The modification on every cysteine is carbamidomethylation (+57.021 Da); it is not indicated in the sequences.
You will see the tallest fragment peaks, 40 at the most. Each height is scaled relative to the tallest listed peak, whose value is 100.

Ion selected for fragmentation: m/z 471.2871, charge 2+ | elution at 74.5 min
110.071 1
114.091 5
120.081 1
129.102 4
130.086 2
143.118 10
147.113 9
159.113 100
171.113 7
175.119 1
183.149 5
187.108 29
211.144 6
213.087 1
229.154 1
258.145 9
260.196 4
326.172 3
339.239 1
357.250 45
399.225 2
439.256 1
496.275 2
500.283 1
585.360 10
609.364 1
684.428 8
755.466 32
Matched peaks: 147.113 -> y1+ +K | 260.196 -> y2+ +L | 357.250 -> y3+ +P | 585.360 -> y5+ +LD | 684.428 -> y6+ +V | 755.466 -> y7+ +A | 187.108 -> b2+ +SV | 258.145 -> b3+ +A | 129.102 -> y1-H2O+ | 130.086 -> y1-NH3+ | 339.239 -> y3-H2O+ | 159.113 -> a2+ | 143.118 -> int(VA-CO) | 171.113 -> int(VA) | 183.149 -> int(PL-CO) | 211.144 -> int(PL) | 213.087 -> int(DP) | 326.172 -> int(LDP) | 399.225 -> int(AVLD) | 439.256 -> int(LDPL)
Interpretation: SVAVLDPLK, very high
Modified residues: none
Chemical formula: C43H76N10O13
Theoretical neutral mass: 940.5593 Da
Precursor mass error: +0.3 ppm
Explained intensity: 95%
Cleavages seen: 6 of 8
Protein: Glutamine--tRNA ligase (glnS, Q1LQ72)
Protein's organism: Cupriavidus metallidurans

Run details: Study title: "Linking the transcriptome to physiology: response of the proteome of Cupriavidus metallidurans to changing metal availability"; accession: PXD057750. Organism(s): Cupriavidus metallidurans CH34. Conditions of this sample: medium: Tris-buffered mineral salt medium with sodium gluconate. The digesting enzyme was trypsin. Acquisition details: instrument Orbitrap Exploris 480, fragmentation HCD.